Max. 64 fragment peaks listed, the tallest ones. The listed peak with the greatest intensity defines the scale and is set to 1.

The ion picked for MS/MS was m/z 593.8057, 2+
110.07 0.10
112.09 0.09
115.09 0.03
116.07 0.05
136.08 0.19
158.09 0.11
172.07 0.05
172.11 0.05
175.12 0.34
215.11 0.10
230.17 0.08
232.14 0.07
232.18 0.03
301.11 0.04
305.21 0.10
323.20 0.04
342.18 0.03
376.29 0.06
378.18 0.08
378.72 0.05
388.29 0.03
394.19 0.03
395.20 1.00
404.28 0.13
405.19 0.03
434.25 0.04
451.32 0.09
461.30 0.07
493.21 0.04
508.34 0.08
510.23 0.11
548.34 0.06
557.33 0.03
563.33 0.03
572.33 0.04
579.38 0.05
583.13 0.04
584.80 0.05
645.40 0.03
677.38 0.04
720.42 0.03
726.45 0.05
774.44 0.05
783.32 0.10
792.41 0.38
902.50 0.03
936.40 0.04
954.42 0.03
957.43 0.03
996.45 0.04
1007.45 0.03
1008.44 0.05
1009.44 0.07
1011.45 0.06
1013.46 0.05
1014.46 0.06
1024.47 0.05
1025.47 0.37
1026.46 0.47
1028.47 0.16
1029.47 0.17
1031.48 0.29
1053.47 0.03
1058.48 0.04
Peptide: [TMTpro]-VGSEDYGR, 99%
Modifications: a TMTpro tag on the N-terminus; Molecular formula: C44[13C]7H80N12[15N]2O18; Theoretical neutral mass: 1185.5951 Da; Bonds covered: 7 of 7; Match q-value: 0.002; Protein: Spectrin alpha chain, non-erythrocytic 1 (SPTAN1, Q13813); Position in protein: 1787-1794; Organism: Homo sapiens; Order not fixed by the main ion series: none
Interpreted peaks: immonium R-NH3 = 112.09, immonium Y = 136.08, y1-NH3 = 158.09, y1 = 175.12, y2-NH3 = 215.11, y2 = 232.14, intact tag = 305.21, a1 = 376.29, y3-NH3 = 378.18, y3 = 395.20, b1 = 404.28, b2 = 461.30, y4-NH3 = 493.21, y4 = 510.23, b3 = 548.34, parent-H2O++ = 584.80, b4 = 677.38, y7 = 783.32, b5 = 792.41

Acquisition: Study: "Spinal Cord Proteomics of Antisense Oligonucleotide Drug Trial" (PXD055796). Organism(s): Homo sapiens. Recorded for this sample: run type: fraction series; material: spinal cord tissue; extract: high-pH reversed-phase peptide fraction; fraction: 43. The peptides come from proteins digested with trypsin. Instrument: Orbitrap Astral, HCD.